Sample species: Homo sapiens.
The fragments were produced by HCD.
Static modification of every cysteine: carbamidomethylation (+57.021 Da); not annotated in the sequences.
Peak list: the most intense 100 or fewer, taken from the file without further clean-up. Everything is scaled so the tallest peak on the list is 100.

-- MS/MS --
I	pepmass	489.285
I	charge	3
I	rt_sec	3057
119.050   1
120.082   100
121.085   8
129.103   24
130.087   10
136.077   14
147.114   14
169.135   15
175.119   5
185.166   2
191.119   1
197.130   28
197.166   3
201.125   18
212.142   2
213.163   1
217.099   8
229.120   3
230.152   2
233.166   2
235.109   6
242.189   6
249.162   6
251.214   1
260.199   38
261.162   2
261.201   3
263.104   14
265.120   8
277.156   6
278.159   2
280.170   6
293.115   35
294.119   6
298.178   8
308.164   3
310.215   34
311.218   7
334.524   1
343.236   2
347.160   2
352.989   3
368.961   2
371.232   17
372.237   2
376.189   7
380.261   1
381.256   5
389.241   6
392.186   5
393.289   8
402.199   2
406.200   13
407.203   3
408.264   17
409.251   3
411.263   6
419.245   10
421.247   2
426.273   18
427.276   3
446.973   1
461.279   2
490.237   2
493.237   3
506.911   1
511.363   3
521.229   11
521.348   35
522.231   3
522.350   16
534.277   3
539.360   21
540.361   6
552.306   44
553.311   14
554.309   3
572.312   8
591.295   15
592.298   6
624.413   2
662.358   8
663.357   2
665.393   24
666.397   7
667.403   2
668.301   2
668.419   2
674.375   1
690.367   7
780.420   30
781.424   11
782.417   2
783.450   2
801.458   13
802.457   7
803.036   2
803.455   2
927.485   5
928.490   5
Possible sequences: {"KTPVLFDIYEIK": "99%"}
Share of listed intensity explained: 87%; From protein: Annexin A11 (ANXA11, P50995); Organism: Homo sapiens; Stretches of unproven order: K1-T2, P3-V4
Labelled peaks: 120.082 [F immonium] | 121.085 [F immonium 13C] | 129.103 [y1-H2O] | 130.087 [y1-NH3] | 136.077 [Y immonium] | 147.114 [y1] | 169.135 [internal-PV-CO] | 185.166 [internal-VL-CO] | 197.130 [internal-PV] | 201.125 [internal-DI-CO] | 212.142 [b2-H2O] | 213.163 [internal-VL] | 229.120 [internal-DI] | 230.152 [b2] | 233.166 [internal-LF-CO] | 235.109 [internal-FD-CO] | 242.189 [y2-H2O] | 249.162 [internal-IY-CO] | 260.199 [y2] | 261.162 [internal-LF] | 261.201 [y2 13C] | 263.104 [internal-FD] | 265.120 [internal-YE-CO] | 277.156 [internal-IY] | 278.159 [internal-IY 13C] | 280.170 [internal-TPV-H2O] | 293.115 [internal-YE] | 294.119 [internal-YE 13C] | 298.178 [internal-TPV] | 310.215 [internal-PVL] | 311.218 [internal-PVL 13C] | 371.232 [y3-H2O] | 372.237 [y3-H2O 13C] | 376.189 [internal-LFD] | 389.241 [y3] | 392.186 [internal-DIY] | 406.200 [internal-IYE] | 407.203 [internal-IYE 13C] | 408.264 [b4-H2O] | 409.251 [b4-NH3] | 411.263 [internal-TPVL] | 426.273 [b4] | 427.276 [b4 13C] | 511.363 [a5] | 521.229 [internal-DIYE] | 521.348 [b5-H2O] | 522.231 [internal-DIYE 13C] | 522.350 [b5-H2O 13C] | 539.360 [b5] | 540.361 [b5 13C] | 552.306 [y4] | 553.311 [y4 13C] | 554.309 [y4 13C2] | 572.312 [internal-PVLFD] | 665.393 [y5] | 666.397 [y5 13C] | 667.403 [y5 13C2] | 668.419 [b6-H2O] | 780.420 [y6] | 781.424 [y6 13C] | 783.450 [b7-H2O] | 801.458 [b7] | 802.457 [b7 13C] | 803.455 [b7 13C2] | 927.485 [y7] | 928.490 [y7 13C]